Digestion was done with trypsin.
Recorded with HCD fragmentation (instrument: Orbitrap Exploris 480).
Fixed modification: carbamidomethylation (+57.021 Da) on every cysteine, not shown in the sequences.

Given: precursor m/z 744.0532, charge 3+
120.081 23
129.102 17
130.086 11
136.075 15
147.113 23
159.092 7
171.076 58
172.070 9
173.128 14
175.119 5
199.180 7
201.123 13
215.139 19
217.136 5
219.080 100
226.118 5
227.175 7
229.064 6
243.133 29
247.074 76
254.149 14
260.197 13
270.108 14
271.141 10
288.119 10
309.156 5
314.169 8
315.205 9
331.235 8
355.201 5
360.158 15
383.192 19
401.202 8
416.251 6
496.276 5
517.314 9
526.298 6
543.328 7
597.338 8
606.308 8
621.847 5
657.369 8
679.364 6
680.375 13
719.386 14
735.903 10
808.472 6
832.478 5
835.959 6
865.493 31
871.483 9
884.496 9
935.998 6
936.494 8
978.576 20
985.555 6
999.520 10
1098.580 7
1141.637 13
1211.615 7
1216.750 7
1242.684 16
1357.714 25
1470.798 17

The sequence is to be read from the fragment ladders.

The uncharged mass of the precursor at m/z 744.0532 (3+) is 2229.138 Da.

Start at 19.018 (water plus a proton) and follow the y series from the C-terminus:
y1 147.113: +128.095 = K
y2 260.197: +113.084 = L/I
y3 331.235: +71.038 = A
y4 517.314: +186.079 = W
y5 680.375: +163.061 = Y
y6 808.472: +128.097 = K
y7 865.493: +57.021 = G
y8 978.576: +113.083 = L/I
y9 1141.637: +163.061 = Y
y10 1242.684: +101.047 = T
y11 1357.714: +115.030 = D
y12 1470.798: +113.084 = L/I
Subtract the last y ion from the whole peptide (MH+): 759.35 = a stretch that the mass alone does not identify

Stepping through the b ions from the N-terminus, beginning from a proton (1.007):
b2 247.074: +246.067 = a gap consistent with D + M
b3 360.158: +113.084 = L/I

Joining the ladders at b 360.158 and y 1470.798: 400.20 = a stretch that the mass alone does not identify

Putting the steps together: [gap 246.067]L[gap 400.20]LDTYLGKYWALK. This is not a full sequence. Any L could be I.

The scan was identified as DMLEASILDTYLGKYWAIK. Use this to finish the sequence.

Gap 246.067 -> DM (246.067)
Gap 400.20 -> EASI (400.196)
Total: 2229.139 Da calculated, 2229.138 Da from the precursor.

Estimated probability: 99%
Interpreted peaks:
m/z 129.102: y1-H2O
m/z 130.086: y1-NH3
m/z 136.075: imm Y
m/z 147.113: y1
m/z 159.092: imm W
m/z 173.128: internal-SI-CO
m/z 199.180: internal-IL-CO
m/z 201.123: internal-SI
m/z 215.139: internal-LE-CO
m/z 219.080: a2
m/z 227.175: internal-IL
m/z 229.064: b2-H2O
m/z 243.133: internal-LE
m/z 247.074: b2
m/z 260.197: y2
m/z 270.108: internal-EAS-H2O
m/z 288.119: internal-EAS
m/z 314.169: internal-LEA
m/z 331.235: y3
m/z 360.158: b3
m/z 401.202: internal-LEAS
m/z 517.314: y4
m/z 621.847: y10^2
m/z 679.364: y11^2
m/z 680.375: y5
m/z 735.903: y12^2
m/z 808.472: y6
m/z 835.959: y14^2
m/z 865.493: y7
m/z 871.483: y15^2
m/z 935.998: y16^2
m/z 936.494: y16^2 M+1
m/z 978.576: y8
m/z 1141.637: y9
m/z 1242.684: y10
m/z 1357.714: y11
m/z 1470.798: y12